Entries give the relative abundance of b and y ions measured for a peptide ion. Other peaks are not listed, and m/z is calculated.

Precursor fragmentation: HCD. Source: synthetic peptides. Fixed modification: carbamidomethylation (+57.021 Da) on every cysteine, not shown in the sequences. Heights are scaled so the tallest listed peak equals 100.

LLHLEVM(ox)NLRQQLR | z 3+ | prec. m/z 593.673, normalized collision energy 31
175.119 <11.8>(y1) 227.175 <5.5>(b2) 364.234 <35.1>(b3) 477.318 <2.7>(b4) 544.320 <2.3>(y4) 587.330 <16.6>(y9^2) 606.361 <2.7>(b5) 651.851 <44.7>(y10^2) 700.421 <2.6>(y5) 708.393 <100.0>(y11^2)
776.922 <48.2>(y12^2) 833.464 <2.2>(y13^2)

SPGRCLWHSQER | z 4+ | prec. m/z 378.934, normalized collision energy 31
175.119 <20.2>(y1) 185.092 <4.2>(b2) 260.130 <3.4>(y4^2) 304.162 <10.7>(y2) 328.659 <23.3>(y5^2) 332.161 <4.1>(b8^3) 421.699 <4.2>(y6^2) 424.540 <1.0>(y9^3) 432.220 <24.6>(y3) 443.547 <70.8>(y10^3)
475.898 <50.3>(y11^3) 497.737 <3.8>(b8^2) 519.252 <100.0>(y4) 558.256 <3.3>(y8^2) 636.307 <1.3>(y9^2) 656.311 <41.2>(y5) 664.817 <8.4>(y10^2) 842.390 <4.8>(y6)

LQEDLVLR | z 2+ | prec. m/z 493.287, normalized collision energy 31
175.119 <9.5>(y1) 242.150 <25.1>(b2) 250.681 <0.1>(y4^2) 288.203 <12.0>(y2) 308.195 <0.1>(y5^2) 371.193 <2.2>(b3) 387.271 <13.5>(y3) 436.745 <2.0>(y7^2) 486.219 <1.1>(b4) 500.355 <25.1>(y4)
599.304 <0.3>(b5) 615.382 <25.0>(y5) 698.372 <0.2>(b6) 744.425 <100.0>(y6) 872.484 <14.2>(y7)

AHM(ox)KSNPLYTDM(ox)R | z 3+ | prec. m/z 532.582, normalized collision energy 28
175.119 <1.2>(y1) 209.103 <22.4>(b2) 269.618 <0.8>(y4^2) 286.136 <0.2>(b5^2) 322.154 <32.6>(y2) 343.158 <4.1>(b6^2) 351.150 <3.8>(y5^2) 356.139 <3.6>(b3) 391.684 <18.5>(b7^2) 437.181 <6.5>(y3)
448.226 <50.3>(b8^2) 456.218 <22.6>(y7^2) 484.234 <2.4>(b4) 513.240 <0.7>(y8^2) 529.758 <13.2>(b9^2) 538.229 <36.7>(y4) 571.266 <2.4>(b5) 580.282 <1.8>(b10^2) 620.803 <2.2>(y10^2) 637.795 <14.4>(b11^2)
685.309 <15.1>(b6) 694.321 <18.1>(y11^2) 701.292 <100.0>(y5) 711.313 <0.4>(b12^2) 762.850 <0.7>(y12^2) 782.361 <0.3>(b7) 814.376 <7.2>(y6) 895.445 <2.2>(b8) 911.429 <6.0>(y7) 1025.472 <0.6>(y8)
1058.509 <0.3>(b9) 1112.504 <1.0>(y9)

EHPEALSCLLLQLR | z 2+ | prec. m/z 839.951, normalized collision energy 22
175.119 <6.2>(y1) 267.109 <100.0>(b2) 288.203 <5.3>(y2) 364.162 <2.1>(b3) 416.262 <10.8>(y3) 493.204 <5.2>(b4) 529.346 <9.9>(y4) 564.241 <6.9>(b5) 642.430 <4.8>(y5) 677.325 <12.0>(b6)
706.900 <85.7>(y12^2) 755.514 <3.3>(y6) 764.357 <2.5>(b7) 775.430 <10.3>(y13^2) 915.544 <5.2>(y7) 924.388 <1.1>(b8) 1002.576 <19.3>(y8) 1037.472 <2.8>(b9) 1115.661 <8.6>(y9) 1150.556 <4.7>(b10)
1186.698 <7.6>(y10) 1263.640 <5.1>(b11) 1315.740 <2.6>(y11) 1391.699 <2.4>(b12) 1412.793 <85.2>(y12) 1504.783 <2.9>(b13)

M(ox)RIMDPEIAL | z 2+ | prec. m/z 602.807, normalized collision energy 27
132.102 <16.6>(y1) 203.139 <38.2>(y2) 316.223 <2.2>(y3) 332.151 <1.8>(b5^2) 380.678 <4.9>(b6^2) 445.199 <18.8>(b7^2) 501.741 <16.3>(b8^2) 537.260 <9.7>(b9^2) 542.318 <1.7>(y5) 548.268 <3.5>(b4)
663.295 <23.0>(b5) 760.348 <2.5>(b6) 889.391 <100.0>(b7) 1002.475 <53.8>(b8) 1073.512 <16.0>(b9)